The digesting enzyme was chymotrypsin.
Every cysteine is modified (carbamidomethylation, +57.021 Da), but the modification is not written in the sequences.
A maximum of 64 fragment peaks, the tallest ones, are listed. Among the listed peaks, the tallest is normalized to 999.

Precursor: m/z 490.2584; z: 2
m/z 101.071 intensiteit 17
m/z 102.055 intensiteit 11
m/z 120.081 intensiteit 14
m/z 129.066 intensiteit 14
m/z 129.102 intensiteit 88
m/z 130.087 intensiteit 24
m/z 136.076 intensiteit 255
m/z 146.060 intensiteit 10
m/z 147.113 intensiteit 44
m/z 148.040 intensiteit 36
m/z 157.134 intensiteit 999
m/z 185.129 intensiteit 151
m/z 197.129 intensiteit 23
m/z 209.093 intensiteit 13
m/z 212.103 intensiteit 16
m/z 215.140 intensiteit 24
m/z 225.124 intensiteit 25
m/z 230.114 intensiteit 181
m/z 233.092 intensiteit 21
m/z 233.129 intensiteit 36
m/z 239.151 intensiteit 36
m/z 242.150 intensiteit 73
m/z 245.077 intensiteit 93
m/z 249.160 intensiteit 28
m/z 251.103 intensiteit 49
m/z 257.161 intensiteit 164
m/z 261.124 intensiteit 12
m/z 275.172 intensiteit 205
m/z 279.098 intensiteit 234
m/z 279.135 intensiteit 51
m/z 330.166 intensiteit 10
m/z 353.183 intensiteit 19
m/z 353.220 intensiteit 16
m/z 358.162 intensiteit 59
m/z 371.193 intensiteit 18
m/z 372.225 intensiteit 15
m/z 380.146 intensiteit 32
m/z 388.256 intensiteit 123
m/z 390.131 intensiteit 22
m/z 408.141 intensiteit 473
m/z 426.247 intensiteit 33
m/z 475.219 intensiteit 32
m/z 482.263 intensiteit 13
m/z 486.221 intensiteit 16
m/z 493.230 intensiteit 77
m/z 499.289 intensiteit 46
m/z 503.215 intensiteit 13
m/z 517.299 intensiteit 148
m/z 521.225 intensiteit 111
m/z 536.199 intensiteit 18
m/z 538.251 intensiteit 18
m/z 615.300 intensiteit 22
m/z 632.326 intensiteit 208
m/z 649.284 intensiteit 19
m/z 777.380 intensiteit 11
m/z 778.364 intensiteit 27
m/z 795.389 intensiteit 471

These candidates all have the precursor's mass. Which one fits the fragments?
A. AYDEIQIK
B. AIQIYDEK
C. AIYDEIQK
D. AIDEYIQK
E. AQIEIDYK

C

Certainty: very strong
Annotation:
* 157.134 = a2+
* 408.141 = int YDE
* 795.389 = y6+
* 136.076 = Imm-Y
* 279.098 = int YD
* 632.326 = y5+
* 275.172 = y2+
* 257.161 = y2-H2O+
* 185.129 = b2+
* 517.299 = y4+
* 388.256 = y3+
* 521.225 = int IYDE
* 245.077 = int DE
* 129.102 = y1-H2O+
* 242.150 = int IQ
* 358.162 = int DEI
* 251.103 = int YD-CO
* 499.289 = y4-H2O+
* 147.113 = y1+
* 778.364 = y6-NH3+
* 130.087 = y1-NH3+
* 615.300 = y5-NH3+
* 390.131 = int YDE-H2O
* 353.183 = int EIQ-H2O
* 371.193 = int EIQ
* 101.071 = Imm-Q
* 486.221 = int DEIQ
* 777.380 = y6-H2O+
* 102.055 = Imm-E